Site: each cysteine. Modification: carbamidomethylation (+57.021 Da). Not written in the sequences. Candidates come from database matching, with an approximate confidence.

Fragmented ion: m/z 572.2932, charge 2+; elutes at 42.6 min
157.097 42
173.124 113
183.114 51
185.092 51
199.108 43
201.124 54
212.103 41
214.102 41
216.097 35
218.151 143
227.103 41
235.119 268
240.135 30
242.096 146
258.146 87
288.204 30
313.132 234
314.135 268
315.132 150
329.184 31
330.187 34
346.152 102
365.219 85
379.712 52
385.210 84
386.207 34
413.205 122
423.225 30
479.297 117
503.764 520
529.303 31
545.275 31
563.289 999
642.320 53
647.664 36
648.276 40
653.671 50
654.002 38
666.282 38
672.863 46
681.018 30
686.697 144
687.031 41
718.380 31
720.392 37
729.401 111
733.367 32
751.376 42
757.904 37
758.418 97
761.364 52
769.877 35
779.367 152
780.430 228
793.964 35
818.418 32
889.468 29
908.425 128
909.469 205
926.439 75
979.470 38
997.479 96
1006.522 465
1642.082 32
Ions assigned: {"218.151": "y2 +AK", "365.219": "y3 +F", "780.430": "y7", "909.469": "y8 +E", "1006.522": "y9 +P", "503.764": "y9++", "235.119": "b2 +HP", "666.282": "b6", "779.367": "b7 +L", "926.439": "b8 +F", "997.479": "b9 +A", "201.124": "y2-NH3", "346.152": "b3-H2O", "648.276": "b6-H2O", "761.364": "b7-H2O", "908.425": "b8-H2O", "979.470": "b9-H2O", "751.376": "a7", "563.289": "precursor-H2O++", "199.108": "internal-PE-CO", "216.097": "internal-SQ", "227.103": "internal-PE", "314.135": "internal-PES", "329.184": "internal-SQL"}
Match: HPESSQLFAK
Probability correct: 0.99
PTMs: none | Molecular formula: C51H78N14O16 | Monoisotopic mass: 1142.5720 Da | Mass error: -0.2 ppm | Matched intensity: 62% | Cleavages seen: 7 of 9 | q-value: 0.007 | Protein match: Peroxisome proliferator-activated receptor gamma (PPARG, P37231) | Position in protein: 453-462 | Taxon: Homo sapiens | Precursor neutral mass: 1142.572 Da | Specificity: one end was not made by the enzyme | Order not shown by the fragments: S4-Q6

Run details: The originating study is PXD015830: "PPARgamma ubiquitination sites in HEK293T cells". Origin (species): Homo sapiens. Proteins were subjected to digestion with trypsin. Instrument = Q Exactive.